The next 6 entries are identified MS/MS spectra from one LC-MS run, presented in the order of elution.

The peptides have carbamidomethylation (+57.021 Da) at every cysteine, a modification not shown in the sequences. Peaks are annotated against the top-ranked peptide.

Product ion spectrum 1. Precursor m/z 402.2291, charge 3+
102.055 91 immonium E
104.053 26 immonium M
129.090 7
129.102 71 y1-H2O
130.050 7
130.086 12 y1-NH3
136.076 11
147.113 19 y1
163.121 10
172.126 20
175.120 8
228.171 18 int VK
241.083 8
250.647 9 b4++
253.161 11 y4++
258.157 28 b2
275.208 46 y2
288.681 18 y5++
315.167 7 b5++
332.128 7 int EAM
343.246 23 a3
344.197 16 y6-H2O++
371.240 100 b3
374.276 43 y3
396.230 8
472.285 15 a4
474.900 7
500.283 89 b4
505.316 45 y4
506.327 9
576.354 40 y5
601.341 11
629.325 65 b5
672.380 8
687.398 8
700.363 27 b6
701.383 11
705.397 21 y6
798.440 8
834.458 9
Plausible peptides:
* RTIEEAMVKK: 0.99

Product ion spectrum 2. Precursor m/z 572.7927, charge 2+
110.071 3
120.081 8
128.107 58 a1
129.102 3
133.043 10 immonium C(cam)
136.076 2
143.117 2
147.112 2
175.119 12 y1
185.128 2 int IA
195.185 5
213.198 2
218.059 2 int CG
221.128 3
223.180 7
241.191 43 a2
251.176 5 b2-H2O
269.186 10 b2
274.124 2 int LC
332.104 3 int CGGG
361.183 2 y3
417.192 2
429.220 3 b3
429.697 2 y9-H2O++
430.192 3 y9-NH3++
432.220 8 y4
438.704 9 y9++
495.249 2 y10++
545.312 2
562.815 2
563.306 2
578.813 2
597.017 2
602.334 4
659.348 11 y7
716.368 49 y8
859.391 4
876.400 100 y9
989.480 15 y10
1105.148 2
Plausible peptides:
* [+42.0106]-LLCGGGIAADR: 0.99

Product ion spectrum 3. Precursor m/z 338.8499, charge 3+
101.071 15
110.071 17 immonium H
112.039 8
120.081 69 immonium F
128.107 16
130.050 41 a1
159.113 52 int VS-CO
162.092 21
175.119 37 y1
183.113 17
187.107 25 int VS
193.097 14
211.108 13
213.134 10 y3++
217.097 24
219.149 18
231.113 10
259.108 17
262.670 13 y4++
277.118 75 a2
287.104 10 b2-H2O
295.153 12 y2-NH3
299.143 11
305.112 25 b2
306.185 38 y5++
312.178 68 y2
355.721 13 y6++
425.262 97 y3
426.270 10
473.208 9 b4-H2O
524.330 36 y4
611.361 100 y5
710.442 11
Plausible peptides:
* [+42.0106]-DFVSVLHR: 0.99

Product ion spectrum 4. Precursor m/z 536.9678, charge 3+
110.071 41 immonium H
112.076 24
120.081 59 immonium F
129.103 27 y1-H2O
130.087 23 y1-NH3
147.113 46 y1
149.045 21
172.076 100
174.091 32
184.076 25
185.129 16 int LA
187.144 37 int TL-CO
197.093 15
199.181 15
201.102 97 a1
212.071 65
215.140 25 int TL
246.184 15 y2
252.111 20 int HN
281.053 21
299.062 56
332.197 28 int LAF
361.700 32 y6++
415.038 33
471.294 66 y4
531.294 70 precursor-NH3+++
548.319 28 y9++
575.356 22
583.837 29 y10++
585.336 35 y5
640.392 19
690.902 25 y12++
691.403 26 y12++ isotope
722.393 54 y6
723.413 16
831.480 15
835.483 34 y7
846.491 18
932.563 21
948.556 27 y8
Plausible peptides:
* [+42.0106]-WTLAFLLHNPQVK: 0.99

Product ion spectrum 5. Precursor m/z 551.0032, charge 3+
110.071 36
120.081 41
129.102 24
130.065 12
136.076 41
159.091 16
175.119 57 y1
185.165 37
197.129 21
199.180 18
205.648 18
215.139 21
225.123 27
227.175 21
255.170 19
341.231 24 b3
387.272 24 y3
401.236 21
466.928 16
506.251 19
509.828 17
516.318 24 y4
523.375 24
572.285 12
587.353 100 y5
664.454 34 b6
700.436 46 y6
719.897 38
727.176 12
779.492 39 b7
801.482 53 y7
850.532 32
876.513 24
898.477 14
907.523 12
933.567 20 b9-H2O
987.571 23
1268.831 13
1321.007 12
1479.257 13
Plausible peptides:
* ARLPLLN[+0.9840]ATIAEVLR: 0.99

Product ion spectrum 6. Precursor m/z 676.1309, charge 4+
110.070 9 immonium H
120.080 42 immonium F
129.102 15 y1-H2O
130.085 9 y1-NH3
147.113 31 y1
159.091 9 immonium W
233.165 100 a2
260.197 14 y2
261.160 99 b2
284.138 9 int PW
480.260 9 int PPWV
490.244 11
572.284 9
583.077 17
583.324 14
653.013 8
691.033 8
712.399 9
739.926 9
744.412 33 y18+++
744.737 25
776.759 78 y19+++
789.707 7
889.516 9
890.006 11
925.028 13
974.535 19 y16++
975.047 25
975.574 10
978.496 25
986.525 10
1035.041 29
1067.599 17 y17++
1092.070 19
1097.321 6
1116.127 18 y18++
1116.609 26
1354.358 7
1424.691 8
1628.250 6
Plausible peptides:
* FLIPPWVAYHQYYQRPIGVLLK: 0.90

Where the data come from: The sample was taken from Homo sapiens. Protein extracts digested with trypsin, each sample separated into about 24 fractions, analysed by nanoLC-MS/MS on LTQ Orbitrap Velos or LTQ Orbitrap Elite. The sample was digested using trypsin. Fragmentation: HCD.